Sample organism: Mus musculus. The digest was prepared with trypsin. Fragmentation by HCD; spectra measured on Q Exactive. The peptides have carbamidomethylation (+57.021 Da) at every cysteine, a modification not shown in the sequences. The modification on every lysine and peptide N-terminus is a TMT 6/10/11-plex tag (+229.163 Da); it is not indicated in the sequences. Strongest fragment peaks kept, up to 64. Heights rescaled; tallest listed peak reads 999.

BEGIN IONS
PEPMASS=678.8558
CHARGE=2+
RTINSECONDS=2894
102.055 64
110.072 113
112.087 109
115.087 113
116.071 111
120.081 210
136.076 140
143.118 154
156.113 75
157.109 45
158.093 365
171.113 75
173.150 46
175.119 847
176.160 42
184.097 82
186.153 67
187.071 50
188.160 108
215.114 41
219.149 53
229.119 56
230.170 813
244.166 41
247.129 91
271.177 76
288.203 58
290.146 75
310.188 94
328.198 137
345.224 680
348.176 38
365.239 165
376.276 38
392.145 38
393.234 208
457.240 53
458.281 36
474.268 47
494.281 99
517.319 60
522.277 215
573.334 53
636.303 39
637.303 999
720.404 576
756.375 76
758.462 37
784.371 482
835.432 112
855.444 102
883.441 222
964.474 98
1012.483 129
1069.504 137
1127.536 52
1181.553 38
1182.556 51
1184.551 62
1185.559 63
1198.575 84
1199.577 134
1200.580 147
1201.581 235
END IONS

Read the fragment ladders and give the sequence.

With m/z 678.8558 and charge 2+, the precursor has a neutral mass of 1355.697 Da.

y-ion series, C-terminus onward, starting at 19.018 (water plus a proton):
y1 175.119: +156.101 = R
y2 288.203: +113.084 = L/I
y3 345.224: +57.021 = G
y4 474.268: +129.044 = E
y5 573.334: +99.066 = V
y6 720.404: +147.070 = F
y7 835.432: +115.028 = D
y8 964.474: +129.042 = E
From the final y ion to the whole peptide (MH+): 392.23 = Y with the terminal +229.16

The b ions, taken from the N-terminus, build up from a proton (1.007):
b1 393.234: +392.227 = Y with the terminal +229.16
b2 522.277: +129.043 = E
b3 637.303: +115.026 = D
b4 784.371: +147.068 = F
b5 883.441: +99.070 = V
b6 1012.483: +129.042 = E
b7 1069.504: +57.021 = G
From the last b ion to the whole peptide (MH+, less water): 269.19 = a gap (could be L/I + R, in either order)

The match is YEDFVEGLR (calculated mass 1355.692 Da). Caveat: nothing in these steps tells L from I.

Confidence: confident
Annotated peaks:
* 175.119 = y1
* 288.203 = y2
* 345.224 = y3
* 474.268 = y4
* 573.334 = y5
* 720.404 = y6
* 835.432 = y7
* 964.474 = y8
* 393.234 = b1
* 522.277 = b2
* 637.303 = b3
* 784.371 = b4
* 883.441 = b5
* 1012.483 = b6
* 1069.504 = b7
* 157.109 = y1-18
* 158.093 = y1-17
* 271.177 = y2-17
* 328.198 = y3-17
* 457.240 = y4-17
* 365.239 = a1
* 494.281 = a2
* 756.375 = a4
* 855.444 = a5
* 143.118 = int(GL-28)
* 171.113 = int(GL)
* 187.071 = int(EG)
* 229.119 = int(VE)
* 392.145 = int(EDF)
* 102.055 = E immonium
* 112.087 = R-17 immonium
* 120.081 = F immonium
* 136.076 = Y immonium
* 230.170 = whole tag